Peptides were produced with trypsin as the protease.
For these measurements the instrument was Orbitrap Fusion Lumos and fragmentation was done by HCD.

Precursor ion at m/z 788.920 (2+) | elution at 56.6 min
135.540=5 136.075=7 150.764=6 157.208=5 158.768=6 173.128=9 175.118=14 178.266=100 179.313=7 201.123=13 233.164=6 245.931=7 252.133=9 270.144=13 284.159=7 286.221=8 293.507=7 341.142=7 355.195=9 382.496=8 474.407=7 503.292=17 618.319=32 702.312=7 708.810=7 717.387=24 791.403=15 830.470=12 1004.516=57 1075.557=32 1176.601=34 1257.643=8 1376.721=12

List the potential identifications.
  VTSLTAC(pam)LVDQSLR, probability 90%

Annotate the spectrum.
y1+ 175.118, y4+ 503.292, y5+ 618.319, y6+ 717.387, y7+ 830.470, y8+ 1004.516, y9+ 1075.557, y10+ 1176.601, y12+ 1376.721, b2+ 201.123, b3-H2O+ 270.144, a2+ 173.128

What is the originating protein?
Thy-1 membrane glycoprotein (THY1, A0A096N7S0, Papio anubis), residues 22 to 35.

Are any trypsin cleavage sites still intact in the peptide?
There are none.

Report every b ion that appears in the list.
b2.

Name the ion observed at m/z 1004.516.
m/z 1004.516 represents y8+, namely the last 8 residues (CLVDQSLR), charge 1+.